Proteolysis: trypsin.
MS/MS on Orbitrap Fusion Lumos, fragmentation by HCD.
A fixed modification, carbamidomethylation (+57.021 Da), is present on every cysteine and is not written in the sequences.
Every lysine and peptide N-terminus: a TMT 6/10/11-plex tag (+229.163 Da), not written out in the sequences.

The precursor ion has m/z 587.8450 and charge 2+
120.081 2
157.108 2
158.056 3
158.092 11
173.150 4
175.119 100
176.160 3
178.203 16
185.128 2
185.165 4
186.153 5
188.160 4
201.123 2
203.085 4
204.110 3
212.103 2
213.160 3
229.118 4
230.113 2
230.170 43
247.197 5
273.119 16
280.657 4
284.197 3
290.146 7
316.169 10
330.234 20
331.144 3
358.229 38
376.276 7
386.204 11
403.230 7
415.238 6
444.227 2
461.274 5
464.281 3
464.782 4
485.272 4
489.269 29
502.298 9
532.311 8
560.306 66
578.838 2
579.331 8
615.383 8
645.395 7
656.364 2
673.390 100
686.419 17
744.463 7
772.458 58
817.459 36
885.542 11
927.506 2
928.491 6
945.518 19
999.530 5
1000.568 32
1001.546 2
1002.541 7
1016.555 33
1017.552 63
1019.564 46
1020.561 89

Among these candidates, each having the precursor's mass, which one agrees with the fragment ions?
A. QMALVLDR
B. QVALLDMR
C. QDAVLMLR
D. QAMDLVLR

It's A: QMALVLDR. Totals of matched b and y ions: 14 for A, 4 for B, 4 for C and 6 for D.

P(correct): 99%
Identified fragments:
673.390: b4
175.119: y1
560.306: b3
772.458: b5
230.170: intact tag
358.229: b1
817.459: y7
1000.568: b7
489.269: b2
330.234: a1
686.419: y6
273.119: y2-NH3
386.204: y3-NH3
885.542: b6
158.092: y1-NH3
316.169: internal MAL
502.298: y4
532.311: a3
615.383: y5
579.331: prec-NH3^2
744.463: a5
645.395: a4
290.146: y2
403.230: y3
415.238: internal MALV
461.274: a2
185.165: internal LV-CO
203.085: internal MA
229.118: internal LD
485.272: y4-NH3
213.160: internal LV
284.197: internal ALV
201.123: internal LD-CO
157.108: y1-H2O
656.364: b4-NH3
578.838: prec-H2O^2
185.128: internal AL